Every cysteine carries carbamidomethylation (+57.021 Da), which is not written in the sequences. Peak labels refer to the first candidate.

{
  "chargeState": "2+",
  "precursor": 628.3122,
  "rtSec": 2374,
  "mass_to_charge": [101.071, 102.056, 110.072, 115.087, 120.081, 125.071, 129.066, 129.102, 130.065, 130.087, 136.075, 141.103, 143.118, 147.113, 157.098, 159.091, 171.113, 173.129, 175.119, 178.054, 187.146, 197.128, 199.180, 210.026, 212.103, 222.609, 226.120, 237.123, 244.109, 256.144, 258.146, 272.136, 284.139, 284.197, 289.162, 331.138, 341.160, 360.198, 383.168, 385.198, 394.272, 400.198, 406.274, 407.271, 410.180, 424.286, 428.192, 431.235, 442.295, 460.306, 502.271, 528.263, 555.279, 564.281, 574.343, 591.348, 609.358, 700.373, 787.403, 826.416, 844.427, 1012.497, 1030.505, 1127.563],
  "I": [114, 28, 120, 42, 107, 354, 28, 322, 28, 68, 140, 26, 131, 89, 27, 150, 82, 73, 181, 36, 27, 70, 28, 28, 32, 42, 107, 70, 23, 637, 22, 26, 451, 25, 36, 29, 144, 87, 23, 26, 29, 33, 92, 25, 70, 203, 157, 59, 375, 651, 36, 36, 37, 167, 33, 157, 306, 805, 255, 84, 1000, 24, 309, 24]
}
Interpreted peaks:
- a2, 101.07
- b2, 129.07
- immonium W, 159.09
- y1, 175.12
- b3, 226.12
- y3-NH3, 272.14
- y3, 289.16
- internal WGS, 331.14
- internal PWG, 341.16
- y4, 360.20
- y9-H2O^2+, 385.20
- internal PWGS, 428.19
- y5, 431.24
- y6, 502.27
- y12-H2O^2+, 555.28
- y12^2+, 564.28
- y8, 700.37
- y9, 787.40
- y10-H2O, 826.42
- y10, 844.43
- y11-H2O, 1012.50
- y11, 1030.51
- y12, 1127.56
Sequences that fit: {"GAPWGSPTAAAGGR": "99%"}
Formula: C54H82N18O17
Calculated mass: 1254.6105 Da
Precursor error: -0.5 ppm
Matched intensity: 43%
Measured neutral mass: 1254.610 Da
Order taken from the database: G1-A2, P7-T8

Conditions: The sample derives from Homo sapiens. Sample details: material: colon tissue; method: LC-MS/MS, Q Exactive HF. Note that fragmentation was by HCD.